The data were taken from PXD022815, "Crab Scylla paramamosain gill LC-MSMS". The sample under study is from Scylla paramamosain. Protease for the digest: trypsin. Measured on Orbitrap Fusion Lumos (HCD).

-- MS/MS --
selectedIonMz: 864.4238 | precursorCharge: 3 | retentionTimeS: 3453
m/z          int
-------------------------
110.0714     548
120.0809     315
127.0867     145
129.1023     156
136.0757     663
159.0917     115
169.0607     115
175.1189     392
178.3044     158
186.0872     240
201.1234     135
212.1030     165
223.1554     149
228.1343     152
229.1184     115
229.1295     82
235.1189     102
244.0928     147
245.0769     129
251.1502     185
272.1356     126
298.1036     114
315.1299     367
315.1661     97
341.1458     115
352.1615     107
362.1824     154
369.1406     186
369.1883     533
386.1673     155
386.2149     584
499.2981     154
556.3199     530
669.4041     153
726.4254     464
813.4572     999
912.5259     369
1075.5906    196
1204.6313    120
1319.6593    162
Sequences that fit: {"ANEALSSGSDLNLDEYVSGLGLPNR": "99%"}
Mods: none
Theoretical neutral mass: 2590.2511 Da
Error: -0.6 ppm
Matched intensity: 76%
Bonds covered: 14 of 24
From protein: Tyrosinase copper-binding domain-containing protein (O3P69_015327, A0AAW0T3R8)
Taxon: Scylla paramamosain
Residues the ladder does not order: A1-N2, L5-L13, P23-N24
Fragment ions:
136.0757: imm. Y
169.0607: b2-NH3
175.1189: y1
186.0872: b2
201.1234: int LS
212.1030: int PN
228.1343: int LN
229.1184: int DL
244.0928: int NE
245.0769: int DE
272.1356: y2-NH3
298.1036: b3-NH3
315.1299: b3
315.1661: int SGLG
369.1406: b4-NH3
369.1883: y3-NH3
386.1673: b4
386.2149: y3
499.2981: y4
556.3199: y5
669.4041: y6
726.4254: y7
813.4572: y8
912.5259: y9
1075.5906: y10
1204.6313: y11
1319.6593: y12